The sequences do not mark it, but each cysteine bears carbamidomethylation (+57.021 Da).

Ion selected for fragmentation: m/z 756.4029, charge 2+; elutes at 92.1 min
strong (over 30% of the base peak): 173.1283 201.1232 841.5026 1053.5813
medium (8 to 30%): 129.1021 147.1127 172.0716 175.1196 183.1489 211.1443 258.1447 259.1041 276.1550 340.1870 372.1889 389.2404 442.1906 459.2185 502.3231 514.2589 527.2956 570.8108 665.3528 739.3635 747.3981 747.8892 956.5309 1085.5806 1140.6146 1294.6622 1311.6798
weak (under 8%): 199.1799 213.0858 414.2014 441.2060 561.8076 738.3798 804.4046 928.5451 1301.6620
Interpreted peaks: y1 +K 147.1127, y2 +E 276.1550, y3 +I 389.2404, y4 +L 502.3231, y7 +PLE 841.5026, y8 +D 956.5309, y9 +P 1053.5813, y9²⁺ 527.2956, y10 +S 1140.6146, y10²⁺ 570.8108, y12 +GN 1311.6798, b2 +SL 201.1232, b3 +G 258.1447, b4 +N 372.1889, b5 +S 459.2185, y1-H2O 129.1021, y10-H2O²⁺ 561.8076, y12-NH3 1294.6622, b5-H2O 441.2060, b5-NH3 442.1906, a2 173.1283, prec-H2O²⁺ 747.3981, prec-NH3²⁺ 747.8892, internal-GN 172.0716, internal-PL-CO 183.1489, internal-PL 211.1443, internal-PD 213.0858, internal-GNS 259.1041, internal-PLE 340.1870, internal-PDPLEL 665.3528
Candidate: SLGNSPDPLELIEK
Posterior probability: 0.99
Lower-ranked matches: none
Theoretical neutral mass: 1510.7879 Da
Mass error: +2.2 ppm
Backbone bonds with an ion: 10 of 13

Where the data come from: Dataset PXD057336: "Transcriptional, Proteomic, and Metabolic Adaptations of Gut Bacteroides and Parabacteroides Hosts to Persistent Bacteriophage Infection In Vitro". The protease here was trypsin. Fragmentation by HCD; spectra measured on Orbitrap Exploris 480.